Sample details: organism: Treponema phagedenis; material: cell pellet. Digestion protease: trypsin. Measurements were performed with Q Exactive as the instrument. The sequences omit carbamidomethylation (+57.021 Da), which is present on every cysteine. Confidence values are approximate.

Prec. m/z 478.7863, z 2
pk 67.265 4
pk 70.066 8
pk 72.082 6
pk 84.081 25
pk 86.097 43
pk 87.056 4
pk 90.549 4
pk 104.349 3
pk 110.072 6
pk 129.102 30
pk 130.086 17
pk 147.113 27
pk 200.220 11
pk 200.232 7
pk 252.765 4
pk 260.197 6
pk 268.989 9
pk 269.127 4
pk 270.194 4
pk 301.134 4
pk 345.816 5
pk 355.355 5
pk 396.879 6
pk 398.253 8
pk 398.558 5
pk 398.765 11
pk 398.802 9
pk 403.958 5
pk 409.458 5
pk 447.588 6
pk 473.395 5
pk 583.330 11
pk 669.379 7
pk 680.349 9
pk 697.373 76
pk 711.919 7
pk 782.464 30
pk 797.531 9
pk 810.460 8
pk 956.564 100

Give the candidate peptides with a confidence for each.
* RIQQGNIK (99%)

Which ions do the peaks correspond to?
147.11 y1, 260.20 y2, 270.19 b2, 398.25 b3, 583.33 b5, 697.37 b6, 810.46 b7, 129.10 y1-18, 130.09 y1-17, 680.35 b6-17, 669.38 a6, 782.46 a7, 956.56 precursor, 84.08 imm K-17, 86.10 imm L/I, 87.06 imm N

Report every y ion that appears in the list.
y1 and y2.